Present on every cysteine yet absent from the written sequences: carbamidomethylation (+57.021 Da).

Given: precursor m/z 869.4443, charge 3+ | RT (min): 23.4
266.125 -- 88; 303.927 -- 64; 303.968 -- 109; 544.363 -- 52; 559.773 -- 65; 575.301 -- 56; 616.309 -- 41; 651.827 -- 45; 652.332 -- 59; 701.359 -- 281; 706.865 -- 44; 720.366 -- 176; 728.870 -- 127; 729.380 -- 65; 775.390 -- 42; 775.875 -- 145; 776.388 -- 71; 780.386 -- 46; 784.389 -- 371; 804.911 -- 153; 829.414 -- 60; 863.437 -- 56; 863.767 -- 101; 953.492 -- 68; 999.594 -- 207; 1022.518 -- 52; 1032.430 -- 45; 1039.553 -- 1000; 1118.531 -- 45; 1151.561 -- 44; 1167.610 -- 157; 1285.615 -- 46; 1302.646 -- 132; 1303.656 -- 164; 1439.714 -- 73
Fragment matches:
internal HQ	266.125
b10++	559.773
y11-H2O++	575.301
b11++	616.309
b12++	651.827
b12++ isotope	652.332
y7	701.359
b13++	720.366
b14-H2O++	775.390
b14-NH3++	775.875
b14++	784.389
y8	829.414
precursor-H2O+++	863.437
precursor-NH3+++	863.767
b17++	953.492
y10-NH3	1022.518
y10	1039.553
b10	1118.531
y11	1167.610
b12-NH3	1285.615
b12	1302.646
precursor++	1303.656
b13	1439.714
Top candidate: QGHREPVQGEIAHQPLQPTGPSSR [fairly high]
PTMs: none; Monoisotopic mass: 2605.3109 Da; Error: +0.0 ppm; Share of listed intensity explained: 76%; Backbone bonds with an ion: 7 of 23; Protein: Histidine-rich calcium-binding protein (Hrc, Q9WVE4); Organism: Mus musculus; Measured neutral mass: 2605.311 Da

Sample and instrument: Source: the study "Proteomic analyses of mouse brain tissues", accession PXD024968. Taxonomy: Mus musculus. Cleaved with trypsin. Run on Q Exactive HF, fragmented with HCD.